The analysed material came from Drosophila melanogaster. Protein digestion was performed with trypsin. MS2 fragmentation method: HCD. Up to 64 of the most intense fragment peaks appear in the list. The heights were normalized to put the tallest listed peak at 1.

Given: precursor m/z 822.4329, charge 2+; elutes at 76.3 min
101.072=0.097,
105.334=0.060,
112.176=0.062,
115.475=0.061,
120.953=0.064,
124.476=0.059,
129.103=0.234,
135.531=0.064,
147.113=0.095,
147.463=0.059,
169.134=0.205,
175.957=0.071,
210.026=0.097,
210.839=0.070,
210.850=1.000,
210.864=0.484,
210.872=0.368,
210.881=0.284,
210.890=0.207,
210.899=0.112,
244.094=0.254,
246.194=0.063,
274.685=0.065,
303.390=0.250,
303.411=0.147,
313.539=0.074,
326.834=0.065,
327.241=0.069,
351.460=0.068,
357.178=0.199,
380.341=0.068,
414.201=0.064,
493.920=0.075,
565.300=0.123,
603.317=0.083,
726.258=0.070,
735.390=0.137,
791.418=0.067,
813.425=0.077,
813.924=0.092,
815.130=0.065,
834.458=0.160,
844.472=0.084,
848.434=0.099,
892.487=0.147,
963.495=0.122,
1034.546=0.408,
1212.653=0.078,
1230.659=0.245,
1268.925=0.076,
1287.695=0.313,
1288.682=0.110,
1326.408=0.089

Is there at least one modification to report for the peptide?
The answer is no.

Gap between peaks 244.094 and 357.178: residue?
The gap is 113.084, which matches leucine or isoleucine (L/I), residue mass 113.084.

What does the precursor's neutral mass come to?
The neutral mass is 1642.851 Da, from (m/z − 1.00728) × 2.

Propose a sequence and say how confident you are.
QDLGPVAEVETTKEK 99%

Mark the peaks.
101.072 = a1, 129.103 = y1-H2O, 147.113 = y1, 244.094 = b2, 357.178 = b3, 414.201 = b4, 735.390 = y6, 813.425 = precursor-H2O 2+, 813.924 = precursor-NH3 2+, 834.458 = y7, 963.495 = y8, 1034.546 = y9, 1212.653 = y11-H2O, 1230.659 = y11, 1287.695 = y12

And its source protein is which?
RE16337p (Dmel\CG9921, Q9VXH4), residues 21 to 35.

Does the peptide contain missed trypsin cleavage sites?
The sequence shows 1: after K13.

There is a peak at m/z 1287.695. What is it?
m/z: 1287.695 | Ion: y12 | Description: the last 12 residues (GPVAEVETTKEK), charge 1+

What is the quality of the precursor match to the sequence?
The deviation from the calculated m/z of 822.4280 is +6.0 ppm.